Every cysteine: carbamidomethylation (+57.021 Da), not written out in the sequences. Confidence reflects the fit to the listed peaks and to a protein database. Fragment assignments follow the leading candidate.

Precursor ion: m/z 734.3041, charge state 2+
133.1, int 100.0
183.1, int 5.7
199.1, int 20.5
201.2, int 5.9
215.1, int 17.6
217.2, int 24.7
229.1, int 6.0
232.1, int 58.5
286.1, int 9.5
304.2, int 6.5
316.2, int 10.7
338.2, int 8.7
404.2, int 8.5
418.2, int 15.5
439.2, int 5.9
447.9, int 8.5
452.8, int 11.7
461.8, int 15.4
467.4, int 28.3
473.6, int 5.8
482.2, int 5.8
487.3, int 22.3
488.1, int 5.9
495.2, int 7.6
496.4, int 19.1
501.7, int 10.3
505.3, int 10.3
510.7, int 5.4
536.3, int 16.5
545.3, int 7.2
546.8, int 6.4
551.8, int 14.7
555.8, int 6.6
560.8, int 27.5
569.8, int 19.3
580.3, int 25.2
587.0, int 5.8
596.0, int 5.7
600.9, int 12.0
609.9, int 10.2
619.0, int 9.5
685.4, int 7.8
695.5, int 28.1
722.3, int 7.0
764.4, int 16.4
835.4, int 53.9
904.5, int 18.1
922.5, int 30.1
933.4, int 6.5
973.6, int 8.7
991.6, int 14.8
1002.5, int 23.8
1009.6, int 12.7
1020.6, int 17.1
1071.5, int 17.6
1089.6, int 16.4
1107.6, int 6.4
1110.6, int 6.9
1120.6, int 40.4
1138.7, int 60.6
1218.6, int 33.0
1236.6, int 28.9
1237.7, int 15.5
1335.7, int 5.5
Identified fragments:
y1 +N	133.1
y2 +V	232.1
b2 +IS	201.2
b3 +H	338.2
b4 +E	467.4
b5 +L	580.3
b6 +D	695.5
b8 +S[Phospho]A	933.4
b9 +S	1020.6
b10 +S	1107.6
b11 +E	1236.6
b11^2+	619.0
b12 +V	1335.7
y2-NH3	215.1
b2-H2O	183.1
b7-H3PO4	764.4
b8-H3PO4	835.4
b8-H3PO4^2+	418.2
b9-H3PO4	922.5
b9-H2O	1002.5
b9-H3PO4^2+	461.8
b10-H3PO4	1009.6
b10-H2O	1089.6
b10-H3PO4^2+	505.3
b11-H3PO4	1138.7
b11-H2O	1218.6
b11-H3PO4^2+	569.8
a4	439.2
Proposed peptide: ISHELDS[Phospho]ASSEVN
Confidence: 99%
Modifications: phosphorylation on S7
Error: +0.7 ppm
Explained intensity: 60%
Bonds covered: 10 of 12
Source protein: Osteopontin (SPP1, P10451)
Protein positions: 302-314
Protein's organism: Homo sapiens
Observed mass: 1466.594 Da

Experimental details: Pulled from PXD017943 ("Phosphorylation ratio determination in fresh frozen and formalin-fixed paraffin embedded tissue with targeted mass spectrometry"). The material is from Homo sapiens. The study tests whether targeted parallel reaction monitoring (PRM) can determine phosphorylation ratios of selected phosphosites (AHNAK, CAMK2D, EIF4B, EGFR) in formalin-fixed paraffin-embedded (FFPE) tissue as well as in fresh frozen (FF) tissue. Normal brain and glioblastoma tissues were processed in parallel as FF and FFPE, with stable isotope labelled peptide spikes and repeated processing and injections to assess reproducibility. Tissue sections lysed in Rapigest (FFPE after xylene/ethanol deparaffinisation, 90°C), reduced, alkylated, trypsin digested, spiked with SIL peptides, C18 desalted and Fe-NTA enriched on AssayMAP Bravo; PRM on Orbitrap Fusion Lumos. The sample: material: fresh frozen brain tissue; clinical group: glioblastoma multiforme. Mass spectrometer: Orbitrap Fusion Lumos. Fragments were measured at unit resolution, so match them within 0.5 m/z.